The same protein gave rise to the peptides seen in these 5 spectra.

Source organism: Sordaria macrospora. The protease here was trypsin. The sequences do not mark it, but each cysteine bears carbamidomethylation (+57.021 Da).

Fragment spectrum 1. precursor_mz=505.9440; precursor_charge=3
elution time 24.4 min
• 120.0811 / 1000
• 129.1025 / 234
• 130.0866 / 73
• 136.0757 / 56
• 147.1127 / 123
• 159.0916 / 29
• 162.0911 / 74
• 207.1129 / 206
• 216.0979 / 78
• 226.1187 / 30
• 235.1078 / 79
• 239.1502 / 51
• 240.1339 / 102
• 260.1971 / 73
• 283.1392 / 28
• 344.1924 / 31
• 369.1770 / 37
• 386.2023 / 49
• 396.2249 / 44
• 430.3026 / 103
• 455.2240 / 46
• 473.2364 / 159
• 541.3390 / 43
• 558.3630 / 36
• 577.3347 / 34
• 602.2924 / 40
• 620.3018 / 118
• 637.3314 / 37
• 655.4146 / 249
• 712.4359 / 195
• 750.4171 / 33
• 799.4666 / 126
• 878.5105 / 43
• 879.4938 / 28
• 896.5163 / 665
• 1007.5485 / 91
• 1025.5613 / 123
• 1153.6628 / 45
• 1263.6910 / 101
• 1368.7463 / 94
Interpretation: FSQKEPSGPQGIIK [0.99]
Fragment assignments: 120.0811 (imm(F)), 896.5163 (y9), 655.4146 (y6), 129.1025 (y1-H2O), 207.1129 (a2), 712.4359 (y7), 473.2364 (int SQKE), 799.4666 (y8), 147.1127 (y1), 1025.5613 (y10), 620.3018 (b5), 430.3026 (y4), 1368.7463 (y13), 1007.5485 (y10-H2O), 235.1078 (b2), 216.0979 (int SQ), 260.1971 (y2), 130.0866 (y1-NH3), 386.2023 (int QKE), 1153.6628 (y11), 396.2249 (int PQGI), 541.3390 (y5-NH3), 878.5105 (y9-H2O), 602.2924 (b5-H2O), 558.3630 (y5), 577.3347 (y11^2+), 344.1924 (int SQK), 226.1187 (int PQ), 283.1392 (int GPQ), 879.4938 (y9-NH3)

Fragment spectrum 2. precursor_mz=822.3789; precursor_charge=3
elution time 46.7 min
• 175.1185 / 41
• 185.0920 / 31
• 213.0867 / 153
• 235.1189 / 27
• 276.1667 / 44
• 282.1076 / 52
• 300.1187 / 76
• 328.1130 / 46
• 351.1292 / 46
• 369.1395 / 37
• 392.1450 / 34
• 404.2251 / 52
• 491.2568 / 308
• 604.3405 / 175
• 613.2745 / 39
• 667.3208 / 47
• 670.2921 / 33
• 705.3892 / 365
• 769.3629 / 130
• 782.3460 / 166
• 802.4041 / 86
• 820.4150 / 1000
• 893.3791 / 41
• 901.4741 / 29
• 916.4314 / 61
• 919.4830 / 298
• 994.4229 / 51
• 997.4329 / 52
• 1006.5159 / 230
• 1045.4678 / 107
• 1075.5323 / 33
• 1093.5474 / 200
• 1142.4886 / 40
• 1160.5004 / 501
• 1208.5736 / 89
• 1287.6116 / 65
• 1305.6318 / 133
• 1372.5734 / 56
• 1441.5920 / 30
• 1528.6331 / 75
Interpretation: YSQPHGVFEDPDSSVDTLSQTR [0.99]
Fragment assignments: 820.4150 (y7), 1160.5004 (b10), 705.3892 (y6), 491.2568 (y4), 919.4830 (y8), 1006.5159 (y9), 1093.5474 (y10), 604.3405 (y5), 213.0867 (int DP), 1305.6318 (y12), 769.3629 (b7), 1045.4678 (b9), 1208.5736 (y11), 802.4041 (y7-H2O), 300.1187 (int PDS), 1528.6331 (b14-H2O), 1287.6116 (y12-H2O), 916.4314 (b8), 1372.5734 (b12), 282.1076 (int PDS-H2O), 404.2251 (y3), 667.3208 (int PHGVFE), 328.1130 (int DPD), 276.1667 (y2), 175.1185 (y1), 1142.4886 (b10-H2O), 613.2745 (b5), 392.1450 (int FED), 670.2921 (b6), 1075.5323 (y10-H2O), 185.0920 (int DP-CO), 1441.5920 (b13-H2O), 901.4741 (y8-H2O), 235.1189 (int PH)

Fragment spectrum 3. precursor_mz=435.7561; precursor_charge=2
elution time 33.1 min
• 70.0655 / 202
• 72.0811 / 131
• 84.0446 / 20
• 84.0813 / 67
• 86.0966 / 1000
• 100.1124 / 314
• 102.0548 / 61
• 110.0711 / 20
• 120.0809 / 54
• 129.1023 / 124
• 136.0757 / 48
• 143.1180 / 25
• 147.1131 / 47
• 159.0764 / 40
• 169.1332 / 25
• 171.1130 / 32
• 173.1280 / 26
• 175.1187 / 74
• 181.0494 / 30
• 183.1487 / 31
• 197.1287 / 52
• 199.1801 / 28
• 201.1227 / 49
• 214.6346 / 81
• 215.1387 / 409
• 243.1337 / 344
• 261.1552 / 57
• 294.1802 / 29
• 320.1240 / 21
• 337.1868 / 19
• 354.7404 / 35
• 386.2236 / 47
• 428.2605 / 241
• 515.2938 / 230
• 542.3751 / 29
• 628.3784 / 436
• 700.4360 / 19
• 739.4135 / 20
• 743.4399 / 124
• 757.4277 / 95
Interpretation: LELSPVGR [0.99]
Fragment assignments: 86.0966 (imm(L/I)), 628.3784 (y6), 215.1387 (a2), 243.1337 (b2), 428.2605 (y4), 515.2938 (y5), 70.0655 (imm(P)), 72.0811 (imm(V)), 757.4277 (y7), 214.6346 (y4^2+), 175.1187 (y1), 102.0548 (imm(E)), 197.1287 (int PV), 201.1227 (int LS), 173.1280 (int LS-CO), 169.1332 (int PV-CO), 84.0446 (imm(E-H2O)), 739.4135 (y7-H2O)

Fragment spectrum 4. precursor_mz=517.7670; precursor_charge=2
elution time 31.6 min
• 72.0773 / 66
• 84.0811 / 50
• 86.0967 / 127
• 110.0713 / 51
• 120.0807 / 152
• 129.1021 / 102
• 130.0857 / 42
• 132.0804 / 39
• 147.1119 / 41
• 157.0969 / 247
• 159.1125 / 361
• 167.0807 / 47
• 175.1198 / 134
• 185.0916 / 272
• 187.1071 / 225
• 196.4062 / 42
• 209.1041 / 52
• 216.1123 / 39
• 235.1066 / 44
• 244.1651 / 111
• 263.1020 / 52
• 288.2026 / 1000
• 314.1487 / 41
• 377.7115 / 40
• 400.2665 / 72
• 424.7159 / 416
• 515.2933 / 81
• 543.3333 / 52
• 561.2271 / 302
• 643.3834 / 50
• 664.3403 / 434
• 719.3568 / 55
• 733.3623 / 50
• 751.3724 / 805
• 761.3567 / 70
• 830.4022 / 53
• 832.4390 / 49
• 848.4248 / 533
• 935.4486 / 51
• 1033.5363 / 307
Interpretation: VSPSFNDIR [0.99]
Fragment assignments: 288.2026 (y2), 751.3724 (y6), 848.4248 (y7), 664.3403 (y5), 424.7159 (y7^2+), 159.1125 (a2), 561.2271 (int PSFND), 185.0916 (int SP), 157.0969 (int SP-CO), 187.1071 (b2), 120.0807 (imm(F)), 175.1198 (y1), 86.0967 (imm(L/I)), 935.4486 (y8), 733.3623 (y6-H2O), 167.0807 (int SP-H2O), 235.1066 (int SF)

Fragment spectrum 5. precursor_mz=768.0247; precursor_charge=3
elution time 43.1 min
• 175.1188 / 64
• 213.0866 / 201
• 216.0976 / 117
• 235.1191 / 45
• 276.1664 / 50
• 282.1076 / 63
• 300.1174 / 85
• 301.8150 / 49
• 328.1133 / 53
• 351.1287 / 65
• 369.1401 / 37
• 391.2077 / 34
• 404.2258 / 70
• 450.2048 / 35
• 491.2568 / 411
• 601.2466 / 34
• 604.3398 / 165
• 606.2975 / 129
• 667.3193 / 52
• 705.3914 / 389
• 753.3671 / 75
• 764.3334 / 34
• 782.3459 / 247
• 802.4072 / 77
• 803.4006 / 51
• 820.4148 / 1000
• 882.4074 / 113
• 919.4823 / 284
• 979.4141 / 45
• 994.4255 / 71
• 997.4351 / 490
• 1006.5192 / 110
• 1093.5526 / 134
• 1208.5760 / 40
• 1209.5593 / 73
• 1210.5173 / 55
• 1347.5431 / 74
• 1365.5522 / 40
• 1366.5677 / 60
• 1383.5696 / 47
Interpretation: SQPHGVFEDPDSSVDTLSQTR [0.99]
Fragment assignments: 820.4148 (y7), 997.4351 (b9), 491.2568 (y4), 705.3914 (y6), 919.4823 (y8), 213.0866 (int DP), 604.3398 (y5), 1093.5526 (y10), 606.2975 (b6), 216.0976 (b2), 882.4074 (b8), 1006.5192 (y9), 300.1174 (int PDS), 802.4072 (y7-H2O), 753.3671 (b7), 404.2258 (y3), 175.1188 (y1), 282.1076 (int PDS-H2O), 328.1133 (int DPD), 667.3193 (int PHGVFE), 276.1664 (y2), 1383.5696 (b13), 235.1191 (int PH), 1208.5760 (y11), 450.2048 (b4), 601.2466 (int PDSSVD), 391.2077 (int PHGV)

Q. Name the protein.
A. IMP-specific 5'-nucleotidase 1 (SMACR_05391, A0A8S8ZNF0).

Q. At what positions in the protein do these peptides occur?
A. YSQPHGVFEDPDSSVDTLSQTR (34-55), SQPHGVFEDPDSSVDTLSQTR (35-55), VSPSFNDIR (126-134), LELSPVGR (328-335), FSQKEPSGPQGIIK (368-381).

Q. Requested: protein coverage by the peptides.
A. 12%, that is 53 of 433 residues.